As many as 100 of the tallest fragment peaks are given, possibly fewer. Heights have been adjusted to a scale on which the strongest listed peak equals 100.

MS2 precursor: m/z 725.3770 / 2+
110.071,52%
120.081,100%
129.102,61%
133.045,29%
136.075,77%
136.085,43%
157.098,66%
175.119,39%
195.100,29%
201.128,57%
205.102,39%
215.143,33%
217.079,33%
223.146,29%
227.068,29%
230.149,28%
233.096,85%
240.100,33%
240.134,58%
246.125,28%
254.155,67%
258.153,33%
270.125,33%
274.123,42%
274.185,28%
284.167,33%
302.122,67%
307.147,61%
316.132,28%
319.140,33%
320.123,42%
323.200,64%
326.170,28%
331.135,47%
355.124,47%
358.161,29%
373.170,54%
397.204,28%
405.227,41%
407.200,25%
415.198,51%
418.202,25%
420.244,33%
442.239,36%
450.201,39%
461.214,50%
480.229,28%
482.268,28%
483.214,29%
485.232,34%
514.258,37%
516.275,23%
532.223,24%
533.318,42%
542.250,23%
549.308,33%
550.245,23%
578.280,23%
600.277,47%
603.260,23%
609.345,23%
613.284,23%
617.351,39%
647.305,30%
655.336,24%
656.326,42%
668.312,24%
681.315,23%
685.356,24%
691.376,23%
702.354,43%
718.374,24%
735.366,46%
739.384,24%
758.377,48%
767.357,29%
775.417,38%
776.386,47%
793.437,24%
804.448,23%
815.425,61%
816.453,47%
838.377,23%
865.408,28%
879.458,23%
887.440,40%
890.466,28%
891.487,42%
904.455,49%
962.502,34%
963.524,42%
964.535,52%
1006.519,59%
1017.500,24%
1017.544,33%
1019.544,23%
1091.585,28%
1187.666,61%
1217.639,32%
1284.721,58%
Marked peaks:
  307.15 y2
  533.32 y4
  776.39 y6
  904.46 y7
  1017.54 y8
  1217.64 y10
  233.10 b2
  320.12 b3
  129.10 y1-H2O
  516.28 y4-NH3
  758.38 y6-H2O
  887.44 y7-NH3
  302.12 b3-H2O
  415.20 b4-H2O
  205.10 a2
Interpretation: TMSILQQDILC[+57.0215]K
Certainty: very high, 99%
Intensity explained: 19%; Bonds covered: 7 of 11; Protein: Coiled-coil domain-containing protein 18 (Ccdc18, Q640L5); Residues: 672-683; Organism: Mus musculus; Order not shown by the fragments: T1-M2, Q7-D8, C11-K12

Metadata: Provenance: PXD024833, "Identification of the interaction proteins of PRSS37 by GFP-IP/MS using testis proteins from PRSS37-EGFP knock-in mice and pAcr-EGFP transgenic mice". Species of origin: Mus musculus. Sample details: material: testis; genotype: PRSS37-EGFP knock-in heterozygous; extract: anti-GFP immunoprecipitation. Enzyme used for proteolysis: trypsin. Which instrument? TripleTOF 5600.